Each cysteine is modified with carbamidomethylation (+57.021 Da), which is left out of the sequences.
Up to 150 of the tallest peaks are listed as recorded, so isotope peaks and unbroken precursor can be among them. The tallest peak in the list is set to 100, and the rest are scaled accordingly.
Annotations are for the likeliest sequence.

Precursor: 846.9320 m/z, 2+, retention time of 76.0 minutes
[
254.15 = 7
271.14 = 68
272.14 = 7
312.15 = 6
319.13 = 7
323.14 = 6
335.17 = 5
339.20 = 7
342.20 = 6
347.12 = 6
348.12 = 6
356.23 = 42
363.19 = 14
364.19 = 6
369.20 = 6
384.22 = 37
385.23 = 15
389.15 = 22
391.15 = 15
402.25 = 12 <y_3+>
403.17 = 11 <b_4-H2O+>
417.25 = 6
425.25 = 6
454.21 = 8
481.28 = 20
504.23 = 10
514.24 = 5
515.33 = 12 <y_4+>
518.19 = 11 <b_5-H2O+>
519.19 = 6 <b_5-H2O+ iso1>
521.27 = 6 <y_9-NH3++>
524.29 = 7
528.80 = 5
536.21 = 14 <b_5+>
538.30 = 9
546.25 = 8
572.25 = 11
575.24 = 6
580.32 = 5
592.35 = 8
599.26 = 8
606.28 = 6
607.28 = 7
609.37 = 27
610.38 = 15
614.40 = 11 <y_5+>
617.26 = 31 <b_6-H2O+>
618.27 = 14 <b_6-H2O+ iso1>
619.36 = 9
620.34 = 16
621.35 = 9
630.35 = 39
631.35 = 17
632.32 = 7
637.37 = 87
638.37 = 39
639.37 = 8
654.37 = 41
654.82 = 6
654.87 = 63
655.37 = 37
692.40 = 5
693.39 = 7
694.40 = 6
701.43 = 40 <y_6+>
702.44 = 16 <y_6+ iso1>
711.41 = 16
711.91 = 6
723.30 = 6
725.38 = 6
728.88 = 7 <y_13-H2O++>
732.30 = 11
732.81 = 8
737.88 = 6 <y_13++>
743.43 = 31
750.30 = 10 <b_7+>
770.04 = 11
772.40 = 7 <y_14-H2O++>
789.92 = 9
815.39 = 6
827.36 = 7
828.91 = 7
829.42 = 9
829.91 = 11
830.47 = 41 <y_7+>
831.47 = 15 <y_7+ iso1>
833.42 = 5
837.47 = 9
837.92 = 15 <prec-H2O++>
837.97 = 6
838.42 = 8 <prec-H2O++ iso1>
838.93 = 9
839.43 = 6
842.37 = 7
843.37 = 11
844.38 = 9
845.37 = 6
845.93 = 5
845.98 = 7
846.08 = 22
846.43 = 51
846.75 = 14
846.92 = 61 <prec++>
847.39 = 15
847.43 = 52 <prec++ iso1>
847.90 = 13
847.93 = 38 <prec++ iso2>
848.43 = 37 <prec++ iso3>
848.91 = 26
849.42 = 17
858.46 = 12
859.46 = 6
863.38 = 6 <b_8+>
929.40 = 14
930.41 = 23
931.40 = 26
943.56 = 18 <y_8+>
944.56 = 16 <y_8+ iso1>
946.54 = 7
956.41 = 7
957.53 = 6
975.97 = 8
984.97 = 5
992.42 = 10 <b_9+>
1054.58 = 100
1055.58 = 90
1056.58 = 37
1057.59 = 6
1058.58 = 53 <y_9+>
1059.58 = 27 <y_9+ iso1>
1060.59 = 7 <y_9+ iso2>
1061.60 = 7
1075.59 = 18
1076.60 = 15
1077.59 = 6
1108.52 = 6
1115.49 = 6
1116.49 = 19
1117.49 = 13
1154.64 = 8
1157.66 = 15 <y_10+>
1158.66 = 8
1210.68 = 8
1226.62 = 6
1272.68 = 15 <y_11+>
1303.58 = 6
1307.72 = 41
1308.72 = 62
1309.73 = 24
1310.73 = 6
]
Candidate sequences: {"MSTTDVDLESVLQVR": "firm"}
Molecular formula: C70H121N19O27S; Monoisotopic mass: 1691.8400 Da; Precursor error: +5.6 ppm; Intensity explained: 26%; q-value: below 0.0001; Neutral mass: 1691.849 Da
Probable co-eluting peptide: GVNLPGVPVDLPAVSEK, charge 2, m/z 845.97; its peaks: b_3+ 271.14, y_3+ 363.19, b_4+ 384.22, b_5+ 481.28, b_6+ 538.30, y_6+ 630.35, b_7+ 637.37, y_7+ 743.43, y_8+ 858.46, y_9+ 957.53, y_10+ 1054.58, b_11+ 1061.60, b_12+ 1158.66, y_13+ 1307.72

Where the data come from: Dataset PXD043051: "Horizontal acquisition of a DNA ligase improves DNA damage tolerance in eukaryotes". The sample was prepared from Adineta vaga. The sample: material: whole animal soluble protein extract. Peptides were produced with trypsin as the protease. Source instrument: timsTOF Pro.